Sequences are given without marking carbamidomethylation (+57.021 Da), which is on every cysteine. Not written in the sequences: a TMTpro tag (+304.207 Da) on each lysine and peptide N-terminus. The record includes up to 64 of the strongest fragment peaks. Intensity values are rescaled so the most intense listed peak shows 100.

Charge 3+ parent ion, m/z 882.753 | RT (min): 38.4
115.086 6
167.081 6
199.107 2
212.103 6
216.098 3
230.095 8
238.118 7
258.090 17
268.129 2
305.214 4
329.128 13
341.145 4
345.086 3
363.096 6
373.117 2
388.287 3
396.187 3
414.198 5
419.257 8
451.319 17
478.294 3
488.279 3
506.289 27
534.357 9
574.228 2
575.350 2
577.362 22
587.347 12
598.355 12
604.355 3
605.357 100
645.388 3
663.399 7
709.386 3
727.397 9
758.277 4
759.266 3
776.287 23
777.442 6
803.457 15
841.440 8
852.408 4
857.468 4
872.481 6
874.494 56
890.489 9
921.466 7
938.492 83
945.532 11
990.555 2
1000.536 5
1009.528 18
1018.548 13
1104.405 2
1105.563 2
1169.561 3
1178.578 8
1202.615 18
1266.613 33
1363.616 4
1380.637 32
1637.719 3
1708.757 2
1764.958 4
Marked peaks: y1 +K = 451.319 | y2 +M(ox) = 598.355 | y3 +E = 727.397 | y4 +N = 841.440 | y5 +P = 938.492 | y6 +A = 1009.528 | y7 +C = 1169.561 | y8 +P = 1266.613 | b1 +N = 419.257 | b2 +S = 506.289 | b3 +V = 605.357 | b5 +PT = 803.457 | b6 +S = 890.489 | b7 +Q = 1018.548 | b8 +C = 1178.578 | b10 +SD = 1380.637 | b12 +PC = 1637.719 | b13 +A = 1708.757 | y2-64 = 534.357 | y3-64 = 663.399 | y3-18 = 709.386 | y4-64 = 777.442 | y5-64 = 874.494 | y5-17 = 921.466 | y6-64 = 945.532 | y7-64 = 1105.563 | y8-64 = 1202.615 | b2-18 = 488.279 | b3-18 = 587.347 | b6-18 = 872.481 | b7-18 = 1000.536 | b10-17 = 1363.616 | a2 = 478.294 | a3 = 577.362 | a7 = 990.555 | internal PT = 199.107 | internal PN = 212.103 | internal SQ = 216.098 | internal PC-28 = 230.095 | internal PC = 258.090 | internal PCA = 329.128 | internal PNE = 341.145 | internal CSD-18 = 345.086 | internal CSD = 363.096 | internal DPC = 373.117 | internal PTSQ = 414.198 | internal PTSQC = 574.228 | intact tag = 305.214
Suggested sequence: NSVPTSQCSDPCAPNEM(ox)K, probability 0.99
Theoretical neutral mass: 2645.2381 Da
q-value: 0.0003
Observed mass: 2645.237 Da
Stretches of unproven order: P4-T5, S9-D10

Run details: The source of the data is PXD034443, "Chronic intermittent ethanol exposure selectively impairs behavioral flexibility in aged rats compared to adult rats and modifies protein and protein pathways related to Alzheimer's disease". Organism of origin: Rattus norvegicus. Experimental condition: material: hippocampus; time: aged (70 weeks old at start); tmt mix: ethanol gavage and water gavage rats; fraction: 18. The proteins underwent trypsin digestion. Measured on Q Exactive HF.